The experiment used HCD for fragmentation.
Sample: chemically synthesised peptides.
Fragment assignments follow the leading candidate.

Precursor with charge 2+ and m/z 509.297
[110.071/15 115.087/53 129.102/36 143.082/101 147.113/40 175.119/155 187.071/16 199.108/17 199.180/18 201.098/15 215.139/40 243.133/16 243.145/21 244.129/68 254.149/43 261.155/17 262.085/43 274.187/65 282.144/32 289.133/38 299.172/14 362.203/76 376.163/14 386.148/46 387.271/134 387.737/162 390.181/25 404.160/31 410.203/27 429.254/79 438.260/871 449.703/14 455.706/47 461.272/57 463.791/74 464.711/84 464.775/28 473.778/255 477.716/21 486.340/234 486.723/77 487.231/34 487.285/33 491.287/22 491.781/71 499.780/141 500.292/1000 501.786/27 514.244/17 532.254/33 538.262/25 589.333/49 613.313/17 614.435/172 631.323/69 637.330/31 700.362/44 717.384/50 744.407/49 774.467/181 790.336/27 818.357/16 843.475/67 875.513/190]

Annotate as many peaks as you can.
- y1, 175.119
- y2, 274.187
- y3, 387.271
- y4, 486.340
- y5, 614.435
- y6, 774.467
- y6 2+, 387.737
- y7, 875.513
- y7 2+, 438.260
- y8 2+, 473.778
- b2, 143.082
- b3, 244.129
- b4, 404.160
- b5, 532.254
- b6, 631.323
- b7, 744.407
- b8, 843.475
- y7-H2O 2+, 429.254
- y8-H2O 2+, 464.775
- b4-H2O, 386.148
- b5-H2O, 514.244
- b6-H2O, 613.313
- a2, 115.087
- a4, 376.163
- parent-H2O 2+, 500.292
- TC[+57.0215] internal, 262.085
- C[+57.0215]K internal, 289.133
- TC[+57.0215]K internal, 390.181

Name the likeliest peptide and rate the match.
AATC[+57.0215]KVIVR
ID confidence: secure, 99%

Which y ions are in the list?
y1, y2, y3, y4, y5, y6, y7 and y8.

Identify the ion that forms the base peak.
The signal at m/z 500.292 is annotated parent-H2O 2+: the whole peptide after loss of water.

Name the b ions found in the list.
b2, b3, b4, b5, b6, b7 and b8.

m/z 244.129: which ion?
The identity of the m/z 244.129 peak is b3: the first 3 residues (AAT), charge 1+.